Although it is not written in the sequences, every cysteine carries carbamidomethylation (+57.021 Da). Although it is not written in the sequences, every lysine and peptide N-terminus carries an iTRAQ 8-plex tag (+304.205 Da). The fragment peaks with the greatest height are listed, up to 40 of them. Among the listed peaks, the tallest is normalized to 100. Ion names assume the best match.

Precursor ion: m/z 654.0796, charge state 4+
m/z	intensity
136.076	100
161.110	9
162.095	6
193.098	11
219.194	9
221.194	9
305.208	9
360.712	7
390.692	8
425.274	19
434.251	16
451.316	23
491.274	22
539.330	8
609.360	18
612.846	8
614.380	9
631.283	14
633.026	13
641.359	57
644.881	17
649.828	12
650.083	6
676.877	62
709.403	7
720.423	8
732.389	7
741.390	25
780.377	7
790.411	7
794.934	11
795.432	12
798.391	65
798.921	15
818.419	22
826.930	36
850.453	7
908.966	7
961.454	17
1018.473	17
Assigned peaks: y1 +K = 451.316; y4++ +LRE = 425.274; y6++ +LD = 539.330; y7++ +M(ox) = 612.846; y8++ +G = 641.359; y9++ +A = 676.877; y10++ +E = 741.390; y12++ +GN = 826.930; b1 +E = 434.251; b2 +G = 491.274; b5 +YSG = 798.391; b6 +Y = 961.454; b7 +G = 1018.473; y8-CH4SO++ = 609.360; y9-CH4SO++ = 644.881; y10-CH4SO++ = 709.403; y10-H2O++ = 732.389; y12-CH4SO++ = 794.934; y12-NH3++ = 818.419; b5-H2O = 780.377; precursor-NH3++++ = 649.828; imm. Y = 136.076; precursor-NH3++++ 13C = 650.083; y12-CH4SO++ 13C = 795.432
Top candidate: EGYSGYGNEAGM(ox)LDLREK, probability 99%
Mods: oxidation on M12
Chemical formula: C98[13C]14H177N29[15N]2O38S
Precursor error: -4.2 ppm
Matched intensity: 80%
Bonds covered: 12 of 17
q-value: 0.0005
Measured neutral mass: 2612.289 Da

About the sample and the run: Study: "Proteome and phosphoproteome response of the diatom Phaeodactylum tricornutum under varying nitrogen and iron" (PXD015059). The sample originates from Phaeodactylum tricornutum. Sample details: material: cells. Protein cleavage by trypsin. Spectra from LTQ Orbitrap Velos.